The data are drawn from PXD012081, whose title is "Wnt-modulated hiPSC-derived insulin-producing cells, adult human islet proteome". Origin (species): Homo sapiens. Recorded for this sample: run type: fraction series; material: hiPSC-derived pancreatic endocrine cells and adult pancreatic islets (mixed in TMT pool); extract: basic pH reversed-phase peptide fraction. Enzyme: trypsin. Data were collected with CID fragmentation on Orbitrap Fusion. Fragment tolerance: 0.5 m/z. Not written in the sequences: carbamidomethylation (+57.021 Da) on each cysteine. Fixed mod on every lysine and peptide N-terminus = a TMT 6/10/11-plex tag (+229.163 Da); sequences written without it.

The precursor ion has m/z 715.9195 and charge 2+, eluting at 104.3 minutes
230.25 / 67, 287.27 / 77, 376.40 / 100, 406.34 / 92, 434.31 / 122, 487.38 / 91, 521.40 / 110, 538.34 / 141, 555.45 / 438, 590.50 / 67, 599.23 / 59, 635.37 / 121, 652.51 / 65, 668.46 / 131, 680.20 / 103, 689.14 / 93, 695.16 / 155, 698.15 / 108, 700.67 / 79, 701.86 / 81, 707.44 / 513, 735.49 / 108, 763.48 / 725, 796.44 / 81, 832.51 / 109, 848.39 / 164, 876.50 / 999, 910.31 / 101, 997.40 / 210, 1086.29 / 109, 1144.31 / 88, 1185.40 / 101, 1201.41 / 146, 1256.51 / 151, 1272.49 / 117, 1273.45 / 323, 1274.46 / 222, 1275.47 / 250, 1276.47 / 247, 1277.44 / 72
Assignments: y5+ 555.45; y6+ +I 668.46; y7+ +Q 796.44; y9+ +SN 997.40; b1+ +G 287.27; b2+ +F 434.31; b3+ +S 521.40; b4+ +N 635.37; b5+ +Q 763.48; b6+ +I 876.50; b10+ 1256.51; y5-NH3+ 538.34; a2+ 406.34; a5+ 735.49
Putative peptide: GFSNQIPLVAR
Confidence: very high, 99%
Formula: C62[13C]4H108N17[15N]O17
Precursor error: +0.0 ppm
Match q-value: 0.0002
Source protein: Signal peptide peptidase-like 2B (SPPL2B, Q8TCT7)
Organism: Homo sapiens
Residues the ladder does not order: P7-A10